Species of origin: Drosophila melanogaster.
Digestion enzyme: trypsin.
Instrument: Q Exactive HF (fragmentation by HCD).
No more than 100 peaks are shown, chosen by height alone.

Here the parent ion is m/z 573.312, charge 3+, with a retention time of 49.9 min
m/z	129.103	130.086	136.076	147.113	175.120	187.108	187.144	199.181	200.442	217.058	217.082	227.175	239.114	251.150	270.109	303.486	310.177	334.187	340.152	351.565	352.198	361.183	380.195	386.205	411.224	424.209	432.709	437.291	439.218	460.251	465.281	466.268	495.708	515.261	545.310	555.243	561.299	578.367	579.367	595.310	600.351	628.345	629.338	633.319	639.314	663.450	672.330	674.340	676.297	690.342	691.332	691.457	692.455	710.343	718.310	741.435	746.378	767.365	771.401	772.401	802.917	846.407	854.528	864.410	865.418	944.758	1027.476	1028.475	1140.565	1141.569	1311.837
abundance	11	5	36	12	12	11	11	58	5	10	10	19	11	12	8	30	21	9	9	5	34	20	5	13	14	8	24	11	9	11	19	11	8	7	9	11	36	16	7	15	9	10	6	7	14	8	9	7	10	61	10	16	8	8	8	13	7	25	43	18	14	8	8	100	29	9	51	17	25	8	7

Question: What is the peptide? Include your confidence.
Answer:
  LLITHLYPGDEGVYK (99%)

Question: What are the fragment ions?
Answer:
y1-H2O 129.103
y1-NH3 130.086
imm Y 136.076
y1 147.113
a2 199.181
b2 227.175
TH internal 239.114
HL internal 251.150
PGD internal 270.109
y2 310.177
ITH-H2O internal 334.187
ITH internal 352.198
y8++ 432.709
LITH internal 465.281
y4 466.268
THLY internal 515.261
PGDEGV internal 555.243
b5 578.367
b5 iso1 579.367
y5 595.310
y11++ 639.314
b6 691.457
b6 iso1 692.455
y6 710.343
y13++ 746.378
y7 767.365
y14++ 802.917
y8-H2O 846.407
b7 854.528
y8 864.410
y8 iso1 865.418
y9 1027.476
y9 iso1 1028.475
y10 1140.565
y10 iso1 1141.569
Another precursor seems to contribute: QIDVETVADR, 2+, precursor 573.29. Ions: y1 175.120, y3 361.183, y4 460.251, y5 561.299, y6 690.342